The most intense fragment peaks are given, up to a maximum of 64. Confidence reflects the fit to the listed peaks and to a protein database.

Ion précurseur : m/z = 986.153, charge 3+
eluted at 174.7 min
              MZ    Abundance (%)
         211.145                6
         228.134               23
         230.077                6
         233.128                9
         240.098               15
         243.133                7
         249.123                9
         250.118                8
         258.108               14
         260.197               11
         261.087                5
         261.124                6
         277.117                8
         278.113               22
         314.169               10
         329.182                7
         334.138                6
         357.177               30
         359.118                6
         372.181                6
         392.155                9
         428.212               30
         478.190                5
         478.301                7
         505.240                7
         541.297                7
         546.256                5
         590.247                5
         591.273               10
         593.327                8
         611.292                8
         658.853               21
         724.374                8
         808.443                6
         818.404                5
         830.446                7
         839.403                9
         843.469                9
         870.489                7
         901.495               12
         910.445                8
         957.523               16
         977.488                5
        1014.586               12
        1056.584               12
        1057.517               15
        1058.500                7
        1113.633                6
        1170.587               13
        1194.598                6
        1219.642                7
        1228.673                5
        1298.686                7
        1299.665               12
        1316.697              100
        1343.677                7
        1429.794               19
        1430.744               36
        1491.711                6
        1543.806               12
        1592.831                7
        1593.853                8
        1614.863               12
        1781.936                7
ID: AEINYNINDESTYLPYVNHIDAFLK (confidence 0.99)
Molecular formula: C135H198N32O43
Theoretical neutral mass: 2955.4291 Da
Bonds covered: 14 of 24
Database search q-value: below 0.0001
Taxon: Danio rerio
Residues the ladder does not order: A1-I3, N6-I7, N8-T12, H19-I20, A22-F23, L24-K25
Fragment annotation: 1316.697: y11; 357.177: internal EIN; 428.212: b4; 658.853: y11²⁺; 1429.794: y12; 957.523: y8; 1299.665: y11-NH3; 1056.584: y9; 260.197: y2; 591.273: b5; 314.169: b3; 843.469: y7; 392.155: internal NYN; 724.374: internal PYVNHI; 611.292: internal PYVNH; 593.327: y5; 1592.831: y13; 478.301: y4; 505.240: internal INYN; 1298.686: y11-H2O; 1219.642: y10; 334.138: internal DAF; 359.118: internal NDE; 818.404: b7

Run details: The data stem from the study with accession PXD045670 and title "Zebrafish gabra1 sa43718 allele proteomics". Sample organism: Danio rerio. Sample details: material: whole brain homogenate. Cleavage enzyme: trypsin. The experiment used Q Exactive as its mass spectrometer.